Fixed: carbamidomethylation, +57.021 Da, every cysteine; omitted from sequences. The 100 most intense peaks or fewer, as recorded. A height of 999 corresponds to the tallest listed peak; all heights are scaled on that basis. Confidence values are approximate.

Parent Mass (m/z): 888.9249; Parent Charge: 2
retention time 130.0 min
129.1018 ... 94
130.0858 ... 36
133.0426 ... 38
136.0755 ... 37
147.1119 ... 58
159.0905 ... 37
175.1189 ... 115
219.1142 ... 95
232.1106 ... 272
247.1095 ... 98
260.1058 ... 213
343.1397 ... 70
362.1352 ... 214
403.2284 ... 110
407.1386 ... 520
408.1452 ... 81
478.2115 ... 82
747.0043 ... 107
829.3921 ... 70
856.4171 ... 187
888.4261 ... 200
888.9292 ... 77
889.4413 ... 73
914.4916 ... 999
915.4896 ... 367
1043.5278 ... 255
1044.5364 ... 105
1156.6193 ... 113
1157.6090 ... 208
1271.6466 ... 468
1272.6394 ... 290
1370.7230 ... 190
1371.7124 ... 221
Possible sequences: {"CVM[+15.9949]VDLEPTVVDEVR": "secure"}
Mass error: -4.6 ppm
Matched intensity: 76%
Bond coverage: 8 of 14
Neutral mass: 1775.835 Da
Peak assignments: 133.04 [a1], 175.12 [y1], 219.11 [int(VM[+15.9949]-CO)], 232.11 [a2], 247.11 [int(VM[+15.9949])], 260.11 [b2], 362.14 [int(M[+15.9949]VD)], 403.23 [y3], 407.14 [b3], 408.15 [b3 13C], 888.93 [precursor^2], 914.49 [y8], 915.49 [y8 13C], 1043.53 [y9], 1044.54 [y9 13C], 1156.62 [y10], 1271.65 [y11], 1272.64 [y11 13C], 1370.72 [y12]

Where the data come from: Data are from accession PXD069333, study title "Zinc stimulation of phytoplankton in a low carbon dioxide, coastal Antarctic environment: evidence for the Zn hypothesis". Experimental condition: organism: marine phytoplankton community (marine metagenome); material: seawater particulate biomass on GFF filter; setting: coastal Antarctic surface ocean, shipboard incubation; treatment: iron. Digestion of the proteins employed trypsin. Instrument = Orbitrap Fusion.